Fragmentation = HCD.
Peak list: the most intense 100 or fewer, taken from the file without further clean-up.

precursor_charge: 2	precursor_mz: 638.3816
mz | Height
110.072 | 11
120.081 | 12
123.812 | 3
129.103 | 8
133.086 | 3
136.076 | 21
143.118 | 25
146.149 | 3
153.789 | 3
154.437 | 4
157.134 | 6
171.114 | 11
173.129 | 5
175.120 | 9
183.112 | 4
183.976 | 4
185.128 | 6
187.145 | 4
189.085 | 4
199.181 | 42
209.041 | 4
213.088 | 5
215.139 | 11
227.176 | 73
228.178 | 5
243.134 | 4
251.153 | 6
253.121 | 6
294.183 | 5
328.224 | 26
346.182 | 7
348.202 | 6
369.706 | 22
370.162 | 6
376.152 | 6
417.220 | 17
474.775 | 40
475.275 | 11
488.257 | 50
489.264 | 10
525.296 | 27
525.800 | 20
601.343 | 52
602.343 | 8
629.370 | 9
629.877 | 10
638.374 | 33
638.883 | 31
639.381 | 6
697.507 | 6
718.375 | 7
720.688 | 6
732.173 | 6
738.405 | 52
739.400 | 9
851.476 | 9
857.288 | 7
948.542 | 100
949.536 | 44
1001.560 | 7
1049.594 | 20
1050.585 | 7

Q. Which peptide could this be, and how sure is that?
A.
* LLTPLHLAAGNR (confident)

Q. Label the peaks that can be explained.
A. y1 +R at 175.12; y3 +GN at 346.18; y4 +A at 417.22; y5 +A at 488.26; y6 +L at 601.34; y7 +H at 738.41; y7++ at 369.71; y8 +L at 851.48; y9 +P at 948.54; y9++ at 474.78; y10 +T at 1049.59; y10++ at 525.30; b2 +LL at 227.18; b3 +T at 328.22; a2 at 199.18; precursor-H2O++ at 629.37; precursor-NH3++ at 629.88; int. LA-CO at 157.13; int. LA at 185.13; int. LT-CO at 187.15; int. LT at 215.14; int. LH at 251.15; int. PLH at 348.20; imm. H at 110.07; b2 M+1 at 228.18; y9++ M+1 at 475.28; y5 M+1 at 489.26; y10++ M+1 at 525.80; y6 M+1 at 602.34

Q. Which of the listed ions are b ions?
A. b2 and b3.

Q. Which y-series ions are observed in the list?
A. y1, y3, y4, y5, y6, y7, y8, y9 and y10.

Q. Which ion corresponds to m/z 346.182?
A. The ion y3 accounts for m/z 346.182: the last 3 residues (GNR), charge 1+.

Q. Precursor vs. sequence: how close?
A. A theoretical m/z of 638.3802 puts the error at +2.1 ppm.